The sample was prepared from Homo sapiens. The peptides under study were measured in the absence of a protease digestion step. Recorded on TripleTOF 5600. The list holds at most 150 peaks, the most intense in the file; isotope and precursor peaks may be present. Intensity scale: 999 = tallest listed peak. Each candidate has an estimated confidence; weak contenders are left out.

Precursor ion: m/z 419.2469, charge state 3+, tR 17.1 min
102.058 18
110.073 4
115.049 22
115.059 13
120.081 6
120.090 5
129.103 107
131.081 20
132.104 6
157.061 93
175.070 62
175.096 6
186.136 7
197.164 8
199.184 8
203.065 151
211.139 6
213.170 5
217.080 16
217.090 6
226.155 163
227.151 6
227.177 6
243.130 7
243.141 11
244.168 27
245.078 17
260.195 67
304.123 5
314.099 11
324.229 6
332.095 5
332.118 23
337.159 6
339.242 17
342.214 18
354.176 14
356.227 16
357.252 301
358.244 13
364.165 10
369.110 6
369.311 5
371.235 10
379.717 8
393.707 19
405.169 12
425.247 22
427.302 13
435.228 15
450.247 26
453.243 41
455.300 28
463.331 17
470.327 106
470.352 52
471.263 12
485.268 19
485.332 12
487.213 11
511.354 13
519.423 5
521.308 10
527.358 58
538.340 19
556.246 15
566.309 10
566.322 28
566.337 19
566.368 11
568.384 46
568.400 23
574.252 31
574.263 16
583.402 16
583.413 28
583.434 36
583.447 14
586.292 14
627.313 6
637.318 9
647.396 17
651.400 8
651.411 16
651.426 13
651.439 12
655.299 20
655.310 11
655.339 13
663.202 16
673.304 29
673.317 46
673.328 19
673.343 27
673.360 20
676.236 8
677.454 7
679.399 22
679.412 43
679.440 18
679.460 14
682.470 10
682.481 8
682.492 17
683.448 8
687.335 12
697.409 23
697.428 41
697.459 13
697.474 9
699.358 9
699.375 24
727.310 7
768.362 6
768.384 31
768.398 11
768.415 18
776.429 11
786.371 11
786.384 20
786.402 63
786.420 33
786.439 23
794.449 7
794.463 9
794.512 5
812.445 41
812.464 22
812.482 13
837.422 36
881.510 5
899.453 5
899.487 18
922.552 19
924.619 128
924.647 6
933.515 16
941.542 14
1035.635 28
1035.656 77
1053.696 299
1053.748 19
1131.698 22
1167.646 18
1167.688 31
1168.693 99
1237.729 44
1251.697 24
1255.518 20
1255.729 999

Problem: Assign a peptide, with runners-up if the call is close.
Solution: SDEGGKVLLPKL - 0.99

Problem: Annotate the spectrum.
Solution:
mz,ion
1255.729,precursor
357.252,y(3)
203.065,b(2)
924.619,y(9)
470.327,y(4)
1168.693,y(11)
1035.656,y(10)-H2O
260.195,y(2)
786.402,b(8)
175.070,a(2)
673.317,b(7)
768.384,b(8)-H2O
574.252,b(6)
583.413,y(5)
450.247,b(9)(2+)
655.299,b(7)-H2O
393.707,b(8)(2+)
342.214,internal-GGKV
899.487,b(9)
339.242,y(3)-H2O
682.492,y(6)
556.246,b(6)-H2O
314.099,b(3)-H2O
337.159,b(7)(2+)
324.229,internal-LLP
132.104,y(1)

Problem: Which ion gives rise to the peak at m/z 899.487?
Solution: m/z 899.487 is labelled b(9), which refers to the first 9 residues (SDEGGKVLL), charge 1+.

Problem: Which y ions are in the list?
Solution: y1, y2, y3, y4, y5, y6, y9 and y11.